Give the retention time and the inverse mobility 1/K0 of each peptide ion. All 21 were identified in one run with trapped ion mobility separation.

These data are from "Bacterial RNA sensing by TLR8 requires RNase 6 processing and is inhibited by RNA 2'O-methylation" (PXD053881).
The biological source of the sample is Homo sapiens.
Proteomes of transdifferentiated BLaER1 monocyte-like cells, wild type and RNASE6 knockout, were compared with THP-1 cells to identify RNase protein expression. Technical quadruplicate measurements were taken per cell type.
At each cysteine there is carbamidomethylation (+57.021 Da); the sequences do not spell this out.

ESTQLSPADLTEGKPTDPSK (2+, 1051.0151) RT 39.5 min; 1/K0 = 1.157
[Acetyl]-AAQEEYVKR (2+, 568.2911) RT 8.0 min; 1/K0 = 0.879
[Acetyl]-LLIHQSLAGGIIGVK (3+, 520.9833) RT 77.8 min; 1/K0 = 0.822
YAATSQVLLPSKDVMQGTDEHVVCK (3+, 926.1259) RT 54.0 min; 1/K0 = 1.114
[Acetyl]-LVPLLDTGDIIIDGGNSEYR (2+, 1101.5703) RT 93.4 min; 1/K0 = 1.204
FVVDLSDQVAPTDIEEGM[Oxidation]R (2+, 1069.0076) RT 72.9 min; 1/K0 = 1.195
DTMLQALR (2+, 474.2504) RT 45.7 min; 1/K0 = 0.803
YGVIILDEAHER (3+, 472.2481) RT 46.1 min; 1/K0 = 0.778
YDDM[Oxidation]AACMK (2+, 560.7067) RT 10.5 min; 1/K0 = 0.861
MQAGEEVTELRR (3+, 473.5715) RT 23.1 min; 1/K0 = 0.781
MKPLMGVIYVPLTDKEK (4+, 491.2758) RT 67.6 min; 1/K0 = 0.816
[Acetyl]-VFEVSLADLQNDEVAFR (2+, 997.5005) RT 92.4 min; 1/K0 = 1.148
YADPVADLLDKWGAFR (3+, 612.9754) RT 88.6 min; 1/K0 = 0.818
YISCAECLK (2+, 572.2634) RT 21.8 min; 1/K0 = 0.888
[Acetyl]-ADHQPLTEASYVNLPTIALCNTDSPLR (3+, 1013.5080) RT 84.1 min; 1/K0 = 1.054
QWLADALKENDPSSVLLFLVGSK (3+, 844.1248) RT 93.4 min; 1/K0 = 0.935
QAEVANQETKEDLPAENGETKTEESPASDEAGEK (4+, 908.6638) RT 25.4 min; 1/K0 = 1.054
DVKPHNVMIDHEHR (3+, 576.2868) RT 7.9 min; 1/K0 = 0.881
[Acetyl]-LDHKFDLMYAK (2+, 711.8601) RT 51.3 min; 1/K0 = 1.007
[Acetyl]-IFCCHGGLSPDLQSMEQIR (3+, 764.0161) RT 82.6 min; 1/K0 = 0.871
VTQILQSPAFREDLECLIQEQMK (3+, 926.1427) RT 87.1 min; 1/K0 = 0.993